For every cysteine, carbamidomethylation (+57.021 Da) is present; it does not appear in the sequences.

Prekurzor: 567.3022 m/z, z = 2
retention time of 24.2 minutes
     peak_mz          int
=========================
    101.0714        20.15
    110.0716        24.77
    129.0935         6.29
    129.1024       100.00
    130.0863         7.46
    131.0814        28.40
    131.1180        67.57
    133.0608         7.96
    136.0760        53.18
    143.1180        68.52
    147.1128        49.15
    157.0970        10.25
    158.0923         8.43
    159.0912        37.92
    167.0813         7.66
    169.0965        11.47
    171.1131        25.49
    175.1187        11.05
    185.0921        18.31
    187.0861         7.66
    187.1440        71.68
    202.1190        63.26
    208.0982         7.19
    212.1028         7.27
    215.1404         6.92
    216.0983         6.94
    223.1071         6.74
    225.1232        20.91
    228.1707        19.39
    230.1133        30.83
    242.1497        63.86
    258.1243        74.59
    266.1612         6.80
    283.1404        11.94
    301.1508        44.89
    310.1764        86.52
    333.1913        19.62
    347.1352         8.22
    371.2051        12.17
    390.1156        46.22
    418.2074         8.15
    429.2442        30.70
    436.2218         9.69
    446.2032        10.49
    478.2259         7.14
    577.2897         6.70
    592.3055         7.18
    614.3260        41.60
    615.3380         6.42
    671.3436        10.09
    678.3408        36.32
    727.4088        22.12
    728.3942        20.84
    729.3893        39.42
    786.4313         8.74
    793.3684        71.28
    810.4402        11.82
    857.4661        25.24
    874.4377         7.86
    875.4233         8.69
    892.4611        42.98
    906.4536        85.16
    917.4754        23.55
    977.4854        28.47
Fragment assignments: y1 +N at 133.06, y3 +PA at 301.15, y4 +K at 429.24, y8 at 729.39, b2 +IQ at 242.15, y3-H2O at 283.14, y9-H2O at 874.44, y9-NH3 at 875.42, b2-NH3 at 225.12, imm(Q) at 101.07, imm(Y) at 136.08
Ranked matches:
#1 IQYGGSVKPAN	99%
Mods: none
Chemical formula: C50H80N14O16
Monoisotopic mass: 1132.5877 Da
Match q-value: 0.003
Species: Bacillus amyloliquefaciens
Observed mass: 1132.590 Da
Residues whose order the peaks leave open: I1-Q2, G4-V7, P9-A10

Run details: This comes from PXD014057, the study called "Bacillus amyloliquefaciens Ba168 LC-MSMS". The biological material was derived from Bacillus amyloliquefaciens. Shotgun proteomic profiling of the secreted proteins of the biocontrol strain Bacillus amyloliquefaciens Ba168 to identify antimicrobial proteins active against apple blue mold (Penicillium expansum). A single culture supernatant protein sample was analysed; no comparative groups. Sample details: strain: Ba168 (CGMCC 6462); material: culture supernatant proteins; medium: inorganic nitrogen medium (glucose, ammonium sulfate); time: 72 h; extract: ammonium sulfate precipitate, tryptic digest. The peptides result from digestion with trypsin. Data acquired on Q Exactive.